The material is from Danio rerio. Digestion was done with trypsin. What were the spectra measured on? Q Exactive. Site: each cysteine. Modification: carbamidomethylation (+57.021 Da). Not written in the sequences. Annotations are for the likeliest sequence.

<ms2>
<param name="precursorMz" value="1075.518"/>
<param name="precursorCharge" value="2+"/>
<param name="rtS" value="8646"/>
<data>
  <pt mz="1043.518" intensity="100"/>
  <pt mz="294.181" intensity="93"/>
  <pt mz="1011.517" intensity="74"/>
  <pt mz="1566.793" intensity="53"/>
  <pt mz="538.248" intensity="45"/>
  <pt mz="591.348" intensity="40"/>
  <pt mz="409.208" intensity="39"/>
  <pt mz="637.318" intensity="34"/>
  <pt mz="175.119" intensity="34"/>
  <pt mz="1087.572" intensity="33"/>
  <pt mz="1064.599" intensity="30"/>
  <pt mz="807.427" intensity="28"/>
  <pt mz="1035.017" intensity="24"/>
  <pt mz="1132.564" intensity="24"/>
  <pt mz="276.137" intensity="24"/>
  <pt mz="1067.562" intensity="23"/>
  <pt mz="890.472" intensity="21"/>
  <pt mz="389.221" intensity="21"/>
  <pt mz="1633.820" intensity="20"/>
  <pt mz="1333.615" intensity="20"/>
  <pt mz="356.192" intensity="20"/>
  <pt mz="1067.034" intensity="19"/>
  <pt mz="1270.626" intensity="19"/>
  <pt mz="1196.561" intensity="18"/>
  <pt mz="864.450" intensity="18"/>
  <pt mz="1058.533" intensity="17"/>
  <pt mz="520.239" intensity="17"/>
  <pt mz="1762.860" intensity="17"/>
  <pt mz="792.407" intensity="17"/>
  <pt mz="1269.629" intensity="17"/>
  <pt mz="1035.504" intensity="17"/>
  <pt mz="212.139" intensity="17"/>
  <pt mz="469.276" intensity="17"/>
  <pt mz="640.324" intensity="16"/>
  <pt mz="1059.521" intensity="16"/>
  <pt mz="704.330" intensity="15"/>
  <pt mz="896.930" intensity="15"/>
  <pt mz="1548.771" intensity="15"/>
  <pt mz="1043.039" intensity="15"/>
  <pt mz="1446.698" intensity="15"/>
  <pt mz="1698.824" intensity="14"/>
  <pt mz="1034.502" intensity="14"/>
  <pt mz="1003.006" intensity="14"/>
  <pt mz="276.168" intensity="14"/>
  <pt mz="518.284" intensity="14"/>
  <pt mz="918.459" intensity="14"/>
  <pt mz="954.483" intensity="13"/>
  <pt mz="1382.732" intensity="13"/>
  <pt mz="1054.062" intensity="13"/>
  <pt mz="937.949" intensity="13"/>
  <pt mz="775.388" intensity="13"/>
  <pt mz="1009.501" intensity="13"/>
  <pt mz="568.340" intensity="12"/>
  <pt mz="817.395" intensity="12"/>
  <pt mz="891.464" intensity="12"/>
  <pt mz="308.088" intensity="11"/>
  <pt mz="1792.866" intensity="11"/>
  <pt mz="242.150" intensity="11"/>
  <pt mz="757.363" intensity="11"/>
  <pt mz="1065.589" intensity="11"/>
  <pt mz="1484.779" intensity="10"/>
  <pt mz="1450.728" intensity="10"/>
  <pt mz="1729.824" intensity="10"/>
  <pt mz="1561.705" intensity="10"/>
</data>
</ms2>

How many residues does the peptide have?
It has 18 residues.

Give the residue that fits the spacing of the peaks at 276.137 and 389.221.
The distance between the peaks is 113.084, which fits the residue mass of leucine or isoleucine (L/I), 113.084.

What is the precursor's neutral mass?
Applying (m/z − 1.00728) × 2 yields 2149.021 Da.

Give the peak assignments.
294.181 is y2, 409.208 is y3, 538.248 is y4, 637.318 is y5, 807.427 is y7, 1196.561 is y10, 1333.615 is y11, 1446.698 is y12, 937.949 is y16^2, 276.137 is b2, 389.221 is b3, 704.330 is b6, 954.483 is b8, 757.363 is b13^2, 520.239 is y4-18, 918.459 is y8-17, 1132.564 is y10-64, 212.139 is b2-64, 890.472 is b8-64, 1043.518 is precursor-64^2

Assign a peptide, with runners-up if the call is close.
* M[Oxidation]KLEADLHNM[Oxidation]QGLVEDFK 99%
Probable second peptide in the scan: VQQLVPQRDQALQEELTR (2+), giving 175.119 is y1, 276.168 is y2, 356.192 is b3, 469.276 is b4, 568.340 is b5, 775.388 is y6, 1087.572 is y9